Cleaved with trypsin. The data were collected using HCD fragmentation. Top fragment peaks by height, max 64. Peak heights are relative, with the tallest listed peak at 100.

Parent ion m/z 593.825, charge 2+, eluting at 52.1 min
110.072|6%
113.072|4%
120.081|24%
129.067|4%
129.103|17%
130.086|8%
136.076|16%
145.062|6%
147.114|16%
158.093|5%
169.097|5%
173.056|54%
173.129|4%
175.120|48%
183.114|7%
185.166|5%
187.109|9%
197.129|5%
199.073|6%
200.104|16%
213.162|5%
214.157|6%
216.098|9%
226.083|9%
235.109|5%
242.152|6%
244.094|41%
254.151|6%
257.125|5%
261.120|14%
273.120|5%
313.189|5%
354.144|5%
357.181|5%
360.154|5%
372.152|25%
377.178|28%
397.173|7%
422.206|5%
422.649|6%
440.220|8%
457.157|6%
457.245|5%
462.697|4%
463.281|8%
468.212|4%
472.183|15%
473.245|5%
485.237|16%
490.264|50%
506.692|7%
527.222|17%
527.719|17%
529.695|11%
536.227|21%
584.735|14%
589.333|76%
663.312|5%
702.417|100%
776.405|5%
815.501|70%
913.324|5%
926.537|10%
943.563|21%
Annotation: 175.120 = y1+ +R | 377.178 = y3+ +SD | 490.264 = y4+ +L | 589.333 = y5+ +V | 702.417 = y6+ +L | 815.501 = y7+ +L | 943.563 = y8+ +Q | 173.056 = b2+ +N(deam)G | 244.094 = b3+ +A | 372.152 = b4+ +Q | 485.237 = b5+ +L | 158.093 = y1-NH3+ | 273.120 = y2-NH3+ | 360.154 = y3-NH3+ | 926.537 = y8-NH3+ | 463.281 = y8-H2O++ | 226.083 = b3-H2O+ | 354.144 = b4-H2O+ | 468.212 = b5-NH3+ | 145.062 = a2+ | 216.098 = a3+ | 457.245 = a5+ | 129.067 = int(GA) | 185.166 = int(LV-CO) | 200.104 = int(AQ) | 213.162 = int(LV) | 214.157 = int(QL-CO) | 242.152 = int(QL) | 257.125 = int(GAQ) | 313.189 = int(AQL)
Ranked matches:
1) N(deam)GAQLLVLSDR	almost certain
Modified residues: deamidation on N1; Elemental formula: C50H87N15O18; Calculated monoisotopic mass: 1185.6354 Da; Matched intensity: 68%; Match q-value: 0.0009; Neutral mass: 1185.635 Da